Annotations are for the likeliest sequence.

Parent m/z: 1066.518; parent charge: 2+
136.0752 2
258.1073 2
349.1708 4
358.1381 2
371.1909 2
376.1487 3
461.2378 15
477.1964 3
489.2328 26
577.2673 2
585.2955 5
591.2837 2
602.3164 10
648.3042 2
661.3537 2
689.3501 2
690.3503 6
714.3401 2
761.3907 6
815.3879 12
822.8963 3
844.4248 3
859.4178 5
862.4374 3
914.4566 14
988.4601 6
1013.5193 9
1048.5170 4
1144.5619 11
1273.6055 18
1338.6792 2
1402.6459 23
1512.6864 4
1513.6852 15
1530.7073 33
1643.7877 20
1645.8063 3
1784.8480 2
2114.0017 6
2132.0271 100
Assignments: y3 at 349.1708 | y5 at 585.2955 | y6 at 714.3401 | y7 at 815.3879 | y8 at 914.4566 | y9 at 1013.5193 | y10 at 1144.5619 | y11 at 1273.6055 | y12 at 1402.6459 | y13 at 1530.7073 | y14 at 1643.7877 | b3 at 376.1487 | b4 at 489.2328 | b5 at 602.3164 | b7 at 859.4178 | b8 at 988.4601 | y13-H2O at 1512.6864 | y13-NH3 at 1513.6852 | b3-H2O at 358.1381 | a4 at 461.2378 | precursor at 2132.0271 | internal QE at 258.1073 | internal IQE at 371.1909 | Y immonium at 136.0752
Peptide call: (pyro)-QTYIIQEEMVVTEHVSDK
Conf.: near certain
Not ruled out: none
Mods: cyclisation to pyroglutamate on the N-terminus
Share of listed intensity explained: 87%
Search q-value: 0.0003
Protein match: Integral membrane protein 2C (ITM2C, A2VDN0)
Position in protein: 198-215
Species: Bos taurus
Neutral mass: 2131.021 Da
Order taken from the database: Q1-Y3, H14-V15, S16-K18

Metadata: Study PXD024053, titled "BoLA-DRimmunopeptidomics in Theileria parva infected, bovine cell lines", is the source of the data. Source organism: Bos taurus. Cell lysis, BoLA-I depletion then BoLA-DR immunoaffinity capture (ILA-21), acid elution, RP-HPLC fractionation with odd/even pooling; nanoLC-MS/MS on PepMap C18, HCD top20 on Orbitrap Fusion Lumos or Q Exactive HF-X. The samples were not digested with a protease.